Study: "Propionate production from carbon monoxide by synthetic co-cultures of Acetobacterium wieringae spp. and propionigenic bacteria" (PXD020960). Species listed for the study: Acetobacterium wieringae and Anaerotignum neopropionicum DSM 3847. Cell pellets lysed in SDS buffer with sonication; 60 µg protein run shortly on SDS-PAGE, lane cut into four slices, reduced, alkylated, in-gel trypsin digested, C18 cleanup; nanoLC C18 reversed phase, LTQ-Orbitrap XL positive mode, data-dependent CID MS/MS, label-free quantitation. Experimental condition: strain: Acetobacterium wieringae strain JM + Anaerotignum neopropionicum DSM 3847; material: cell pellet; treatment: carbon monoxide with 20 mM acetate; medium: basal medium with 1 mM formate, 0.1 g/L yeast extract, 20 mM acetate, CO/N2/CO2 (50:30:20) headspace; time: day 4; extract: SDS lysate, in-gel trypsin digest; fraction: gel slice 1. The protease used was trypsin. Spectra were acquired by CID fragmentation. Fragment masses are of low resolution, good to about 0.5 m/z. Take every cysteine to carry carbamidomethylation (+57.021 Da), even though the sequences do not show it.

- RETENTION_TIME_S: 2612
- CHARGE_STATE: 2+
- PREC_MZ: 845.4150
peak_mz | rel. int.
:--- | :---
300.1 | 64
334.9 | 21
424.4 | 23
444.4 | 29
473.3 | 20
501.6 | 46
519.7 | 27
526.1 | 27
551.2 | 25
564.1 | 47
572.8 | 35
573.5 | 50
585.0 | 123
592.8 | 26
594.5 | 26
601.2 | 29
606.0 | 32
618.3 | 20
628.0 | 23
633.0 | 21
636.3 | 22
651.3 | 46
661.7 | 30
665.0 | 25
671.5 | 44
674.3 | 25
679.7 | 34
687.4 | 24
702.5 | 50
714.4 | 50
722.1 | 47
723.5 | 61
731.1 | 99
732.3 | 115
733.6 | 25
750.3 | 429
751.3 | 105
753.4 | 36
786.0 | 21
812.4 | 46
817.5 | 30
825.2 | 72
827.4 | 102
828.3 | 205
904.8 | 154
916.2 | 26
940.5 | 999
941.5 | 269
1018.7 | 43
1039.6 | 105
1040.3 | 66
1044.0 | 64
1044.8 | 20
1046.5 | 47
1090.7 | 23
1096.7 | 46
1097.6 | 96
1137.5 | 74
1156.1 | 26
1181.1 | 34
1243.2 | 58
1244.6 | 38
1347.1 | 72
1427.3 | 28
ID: LADFFGVPEYSMSVK
ID confidence: 99%
PTMs: none
Formula: C79H116N16O23S
Calculated mass: 1688.8120 Da
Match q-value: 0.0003
Observed mass: 1688.815 Da
Assigned peaks:
300.1: b3
551.2: y5
594.5: b5
651.3: b6
714.4: y6
732.3: b7-H2O
750.3: b7
751.3: b7 M+1
753.4: y13 2+
940.5: y8
941.5: y8 M+1
1039.6: y9